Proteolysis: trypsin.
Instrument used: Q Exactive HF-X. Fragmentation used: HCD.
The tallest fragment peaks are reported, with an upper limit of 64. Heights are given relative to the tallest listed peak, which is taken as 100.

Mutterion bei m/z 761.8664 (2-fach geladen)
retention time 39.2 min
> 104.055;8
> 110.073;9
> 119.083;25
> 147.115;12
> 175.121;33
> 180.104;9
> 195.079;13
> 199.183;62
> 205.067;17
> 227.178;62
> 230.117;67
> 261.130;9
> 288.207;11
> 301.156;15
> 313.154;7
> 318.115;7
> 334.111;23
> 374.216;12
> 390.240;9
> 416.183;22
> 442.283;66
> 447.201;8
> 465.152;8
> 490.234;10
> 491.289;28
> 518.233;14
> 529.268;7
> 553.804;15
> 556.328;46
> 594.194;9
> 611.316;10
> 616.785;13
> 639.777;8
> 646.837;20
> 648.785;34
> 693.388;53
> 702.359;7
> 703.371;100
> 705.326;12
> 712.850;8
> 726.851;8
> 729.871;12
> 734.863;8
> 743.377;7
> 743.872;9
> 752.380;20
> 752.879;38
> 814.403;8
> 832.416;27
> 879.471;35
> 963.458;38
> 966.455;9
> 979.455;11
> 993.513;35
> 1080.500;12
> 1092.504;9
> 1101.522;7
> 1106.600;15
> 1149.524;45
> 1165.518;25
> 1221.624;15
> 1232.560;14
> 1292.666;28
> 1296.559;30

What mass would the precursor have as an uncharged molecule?
A neutral mass of 1521.718 Da follows from (m/z − 1.00728) × 2.

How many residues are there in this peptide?
Peptide length = 14 residues.

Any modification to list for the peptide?
Yes, the following: oxidation on M3.

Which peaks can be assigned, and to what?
[(147.115, "y1"), (390.240, "y4"), (491.289, "y5"), (703.371, "y7"), (832.416, "y8"), (963.458, "y9"), (1092.504, "y10"), (1149.524, "y11"), (1296.559, "y12"), (648.785, "y12++"), (705.326, "y13++"), (227.178, "b2"), (374.216, "b3"), (814.403, "y8-H2O"), (1232.560, "y12-CH4SO"), (616.785, "y12-CH4SO++"), (639.777, "y12-H2O++"), (199.183, "a2"), (729.871, "prec-CH4SO++"), (318.115, "int GEM"), (334.111, "int M(+15.99)GE"), (465.152, "int M(+15.99)GEM"), (104.055, "M immonium")]

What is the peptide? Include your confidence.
{"ILM(+15.99)GEMEPDTGSVK": "90%"}
Probably co-isolated: TQADLNWHNPAVR (2+), giving y1 175.121, b2 230.117, b3 301.156, b4 416.183, y4 442.283, b5 529.268, y5 556.328, y6 693.388, y7 879.471, b8 966.455, y8 993.513, b9 1080.500, y9 1106.600, y10 1221.624, y11 1292.666